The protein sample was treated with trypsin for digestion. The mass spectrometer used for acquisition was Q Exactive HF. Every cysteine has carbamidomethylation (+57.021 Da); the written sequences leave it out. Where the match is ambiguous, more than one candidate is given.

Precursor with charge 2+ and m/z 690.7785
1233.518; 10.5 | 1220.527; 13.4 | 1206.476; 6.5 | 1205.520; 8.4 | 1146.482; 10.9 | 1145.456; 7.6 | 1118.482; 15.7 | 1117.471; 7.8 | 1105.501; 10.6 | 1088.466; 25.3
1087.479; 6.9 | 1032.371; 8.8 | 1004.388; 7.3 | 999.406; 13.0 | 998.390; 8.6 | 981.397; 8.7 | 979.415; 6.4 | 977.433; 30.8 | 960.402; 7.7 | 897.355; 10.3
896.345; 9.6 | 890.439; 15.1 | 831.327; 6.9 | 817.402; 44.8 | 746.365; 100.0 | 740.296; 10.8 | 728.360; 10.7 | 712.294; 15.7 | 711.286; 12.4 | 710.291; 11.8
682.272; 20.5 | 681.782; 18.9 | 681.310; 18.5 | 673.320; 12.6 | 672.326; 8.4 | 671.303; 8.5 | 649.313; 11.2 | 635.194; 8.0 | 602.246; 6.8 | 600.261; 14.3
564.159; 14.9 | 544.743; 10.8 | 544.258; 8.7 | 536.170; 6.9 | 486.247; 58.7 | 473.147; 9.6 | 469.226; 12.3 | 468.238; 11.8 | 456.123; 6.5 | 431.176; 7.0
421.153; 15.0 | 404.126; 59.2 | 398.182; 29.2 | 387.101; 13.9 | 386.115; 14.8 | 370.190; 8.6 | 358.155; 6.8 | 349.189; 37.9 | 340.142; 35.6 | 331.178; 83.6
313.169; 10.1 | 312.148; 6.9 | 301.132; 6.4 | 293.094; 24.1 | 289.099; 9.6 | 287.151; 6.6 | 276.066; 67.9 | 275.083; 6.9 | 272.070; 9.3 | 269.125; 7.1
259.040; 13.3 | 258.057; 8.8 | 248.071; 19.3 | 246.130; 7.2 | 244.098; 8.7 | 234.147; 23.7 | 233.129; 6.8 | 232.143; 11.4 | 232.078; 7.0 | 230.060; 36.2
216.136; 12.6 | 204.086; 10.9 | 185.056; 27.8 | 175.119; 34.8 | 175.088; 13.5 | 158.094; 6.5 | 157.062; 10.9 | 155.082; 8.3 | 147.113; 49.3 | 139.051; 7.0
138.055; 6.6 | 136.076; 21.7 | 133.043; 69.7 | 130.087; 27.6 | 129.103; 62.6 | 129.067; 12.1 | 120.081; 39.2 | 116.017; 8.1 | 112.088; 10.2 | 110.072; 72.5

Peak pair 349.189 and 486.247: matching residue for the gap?
The separation is 137.058, consistent with histidine (H) at residue mass 137.059.

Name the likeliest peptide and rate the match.
CDQCAPYHW[Oxidation]K
Reliability: 90%

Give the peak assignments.
110.07 → immonium H
129.10 → y1-H2O+
130.09 → y1-NH3+
133.04 → a1+
136.08 → immonium Y
147.11 → y1+
232.08 → internal CA
248.07 → a2+
258.06 → b2-H2O+
276.07 → b2+
289.10 → internal QC
301.13 → internal YH
312.15 → internal HW[Oxidation]-CO
331.18 → y2-H2O+
340.14 → internal HW[Oxidation]
349.19 → y2+
386.12 → b3-H2O+
387.10 → b3-NH3+
398.18 → internal PYH
404.13 → b3+
468.24 → y3-H2O+
469.23 → y3-NH3+
486.25 → y3+
544.74 → y8-NH3++
564.16 → b4+
600.26 → internal PYHW[Oxidation]
602.25 → y9-NH3++
635.19 → b5+
649.31 → y4+
682.27 → precursor-NH3++
746.37 → y5+
817.40 → y6+
960.40 → y7-NH3+
977.43 → y7+
1032.37 → b8+
1088.47 → y8-NH3+
1105.50 → y8+
1220.53 → y9+

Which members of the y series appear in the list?
y1, y2, y3, y4, y5, y6, y7, y8 and y9.